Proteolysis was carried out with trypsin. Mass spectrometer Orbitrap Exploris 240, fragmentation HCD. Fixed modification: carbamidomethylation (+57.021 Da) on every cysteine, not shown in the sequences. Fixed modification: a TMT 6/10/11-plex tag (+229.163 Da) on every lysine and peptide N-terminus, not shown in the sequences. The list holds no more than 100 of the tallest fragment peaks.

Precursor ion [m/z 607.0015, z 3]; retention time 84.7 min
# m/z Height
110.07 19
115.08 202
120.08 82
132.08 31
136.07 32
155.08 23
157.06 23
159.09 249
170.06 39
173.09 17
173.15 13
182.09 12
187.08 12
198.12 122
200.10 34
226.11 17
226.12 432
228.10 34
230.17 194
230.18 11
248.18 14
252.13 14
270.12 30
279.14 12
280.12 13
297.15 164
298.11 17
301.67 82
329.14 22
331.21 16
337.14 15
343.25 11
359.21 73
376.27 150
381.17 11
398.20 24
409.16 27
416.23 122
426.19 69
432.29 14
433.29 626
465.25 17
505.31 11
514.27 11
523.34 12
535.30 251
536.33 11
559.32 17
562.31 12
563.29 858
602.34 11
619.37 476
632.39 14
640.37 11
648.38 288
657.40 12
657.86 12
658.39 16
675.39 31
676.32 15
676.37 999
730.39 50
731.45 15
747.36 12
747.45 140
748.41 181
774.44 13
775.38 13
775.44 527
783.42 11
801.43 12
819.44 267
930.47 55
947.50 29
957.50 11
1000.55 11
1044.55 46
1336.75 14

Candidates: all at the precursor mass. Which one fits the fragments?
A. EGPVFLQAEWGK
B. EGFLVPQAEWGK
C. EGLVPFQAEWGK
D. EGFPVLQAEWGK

Select B (EGFLVPQAEWGK).

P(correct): 0.99
Marked peaks: 120.08 (immonium F), 159.09 (immonium W), 198.12 (internal PQ-CO), 200.10 (internal QA), 226.12 (internal PQ), 230.17 (cleaved tag), 297.15 (internal PQA), 301.67 (y3-NH3++), 329.14 (internal QAE), 331.21 (a1), 359.21 (b1), 376.27 (y1), 416.23 (b2), 426.19 (internal PQAE), 433.29 (y2), 465.25 (y6-H2O++), 514.27 (y7-NH3++), 535.30 (a3), 563.29 (b3), 602.34 (y3-NH3), 619.37 (y3), 648.38 (a4), 676.37 (b4), 730.39 (y4-H2O), 747.45 (a5), 748.41 (y4), 775.44 (b5), 801.43 (y5-H2O), 819.44 (y5), 930.47 (y6-NH3), 947.50 (y6), 1000.55 (b7), 1044.55 (y7)